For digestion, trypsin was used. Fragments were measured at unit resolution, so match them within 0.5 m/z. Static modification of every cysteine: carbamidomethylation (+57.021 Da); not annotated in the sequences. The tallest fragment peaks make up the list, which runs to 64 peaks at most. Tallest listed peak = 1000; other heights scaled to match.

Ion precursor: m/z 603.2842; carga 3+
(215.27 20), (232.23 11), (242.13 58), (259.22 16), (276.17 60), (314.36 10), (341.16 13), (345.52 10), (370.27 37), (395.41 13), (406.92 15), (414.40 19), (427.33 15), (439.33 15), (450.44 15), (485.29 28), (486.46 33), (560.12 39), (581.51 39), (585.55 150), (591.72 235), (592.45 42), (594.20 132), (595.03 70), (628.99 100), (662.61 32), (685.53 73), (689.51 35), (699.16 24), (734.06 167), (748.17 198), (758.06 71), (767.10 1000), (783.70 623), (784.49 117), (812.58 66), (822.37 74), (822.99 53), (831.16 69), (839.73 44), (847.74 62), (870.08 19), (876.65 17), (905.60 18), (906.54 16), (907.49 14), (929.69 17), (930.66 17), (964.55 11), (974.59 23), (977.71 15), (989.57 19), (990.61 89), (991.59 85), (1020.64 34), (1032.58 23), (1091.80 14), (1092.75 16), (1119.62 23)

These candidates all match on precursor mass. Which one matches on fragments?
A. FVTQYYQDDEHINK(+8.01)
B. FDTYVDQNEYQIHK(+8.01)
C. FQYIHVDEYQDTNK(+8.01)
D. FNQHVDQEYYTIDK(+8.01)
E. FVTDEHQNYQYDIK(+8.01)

It is C, FQYIHVDEYQDTNK(+8.01). Per candidate, the matched b and y ions number 4 for A, 2 for B, 16 for C, 4 for D and 3 for E.

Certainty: confident
Assignments: 276.17 (b2+), 370.27 (y3+), 485.29 (y4+), 560.12 (y9++), 628.99 (y10++), 662.61 (b10++), 685.53 (y11++), 689.51 (b5+), 767.10 (y12++), 831.16 (y13++), 1032.58 (b8+), 1119.62 (y9+)